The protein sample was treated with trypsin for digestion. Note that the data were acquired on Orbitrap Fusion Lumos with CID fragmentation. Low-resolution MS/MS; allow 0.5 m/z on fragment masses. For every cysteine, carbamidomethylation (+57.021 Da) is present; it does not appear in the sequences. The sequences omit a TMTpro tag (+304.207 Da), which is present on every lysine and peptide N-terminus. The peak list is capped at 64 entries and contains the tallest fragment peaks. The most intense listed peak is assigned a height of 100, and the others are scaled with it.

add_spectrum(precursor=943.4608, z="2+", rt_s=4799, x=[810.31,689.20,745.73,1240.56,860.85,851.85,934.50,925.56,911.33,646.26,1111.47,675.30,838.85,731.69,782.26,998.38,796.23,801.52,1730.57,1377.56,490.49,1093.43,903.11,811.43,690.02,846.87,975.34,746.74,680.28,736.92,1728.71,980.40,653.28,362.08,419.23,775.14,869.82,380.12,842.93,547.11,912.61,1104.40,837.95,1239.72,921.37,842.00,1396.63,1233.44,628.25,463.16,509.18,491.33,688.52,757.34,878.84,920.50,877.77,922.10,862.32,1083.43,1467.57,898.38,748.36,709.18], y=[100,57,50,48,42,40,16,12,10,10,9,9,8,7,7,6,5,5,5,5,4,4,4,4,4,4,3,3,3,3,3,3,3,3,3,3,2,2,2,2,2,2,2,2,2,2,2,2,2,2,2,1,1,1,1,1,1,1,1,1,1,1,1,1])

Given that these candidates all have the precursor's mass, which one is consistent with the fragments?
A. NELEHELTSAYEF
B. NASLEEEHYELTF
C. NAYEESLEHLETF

NAYEESLEHLETF, listed as C. Number of matched b and y ions: 4 for A, 11 for B and 21 for C.

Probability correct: 99%
Annotated peaks:
| m/z | ion |
|---|---|
| 810.31 | b11^2 |
| 689.20 | b9^2 |
| 745.73 | b10^2 |
| 1240.56 | b8 |
| 860.85 | b12^2 |
| 851.85 | b12-18^2 |
| 934.50 | parent-18^2 |
| 911.33 | b5 |
| 646.26 | y5 |
| 1111.47 | b7 |
| 782.26 | b4 |
| 998.38 | b6 |
| 1377.56 | b9 |
| 1093.43 | b7-18 |
| 975.34 | y8 |
| 980.40 | b6-18 |
| 653.28 | b3 |
| 419.23 | b1 |
| 775.14 | y6 |
| 509.18 | y4 |